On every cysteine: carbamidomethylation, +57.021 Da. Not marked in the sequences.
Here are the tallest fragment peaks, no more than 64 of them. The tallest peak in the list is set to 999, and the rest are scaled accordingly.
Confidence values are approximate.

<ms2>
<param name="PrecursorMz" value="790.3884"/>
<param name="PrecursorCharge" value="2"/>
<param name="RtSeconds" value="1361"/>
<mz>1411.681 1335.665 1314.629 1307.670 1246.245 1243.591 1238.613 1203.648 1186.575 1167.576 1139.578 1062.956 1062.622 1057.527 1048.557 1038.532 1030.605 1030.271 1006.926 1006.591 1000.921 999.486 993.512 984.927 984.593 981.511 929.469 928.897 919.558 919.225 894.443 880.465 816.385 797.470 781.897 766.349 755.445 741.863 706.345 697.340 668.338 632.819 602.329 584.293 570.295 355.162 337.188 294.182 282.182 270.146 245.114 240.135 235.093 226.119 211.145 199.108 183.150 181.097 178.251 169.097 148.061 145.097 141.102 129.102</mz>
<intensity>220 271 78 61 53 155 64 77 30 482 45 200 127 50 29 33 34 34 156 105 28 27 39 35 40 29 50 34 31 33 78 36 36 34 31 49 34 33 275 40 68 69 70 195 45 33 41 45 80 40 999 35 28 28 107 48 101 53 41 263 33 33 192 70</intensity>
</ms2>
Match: PAPAGEQLRGATGEPE
Posterior probability: 0.99
Lower-ranked matches: -
PTMs: none
Calculated monoisotopic mass: 1578.7638 Da
Error: -1.0 ppm
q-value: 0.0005
Species: Homo sapiens
Observed mass: 1578.762 Da
Order not fixed by the main ion series: R9-A11, T12-E14
Interpreted peaks: {"y(1)": 148.061, "y(2)": 245.114, "y(8)": 816.385, "y(9)": 929.469, "y(10)": 1057.527, "y(11)": 1186.575, "y(12)": 1243.591, "y(13)": 1314.629, "y(14)": 1411.681, "y(14)²⁺": 706.345, "y(15)²⁺": 741.863, "b(2)": 169.097, "b(4)": 337.188, "b(11)": 1048.557, "b(14)": 1335.665, "b(14)²⁺": 668.338, "y(14)-H2O²⁺": 697.340, "a(2)": 141.102, "a(14)": 1307.670, "internal PAG": 226.119, "internal APA": 240.135, "internal PAGE": 355.162}

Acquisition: Sample: Homo sapiens. Recorded for this sample: material: cell lysate affinity pull-down; extract: anti-HA pull-down. Protease used: Glu-C. Note that the data were acquired on Orbitrap Fusion Lumos with HCD fragmentation.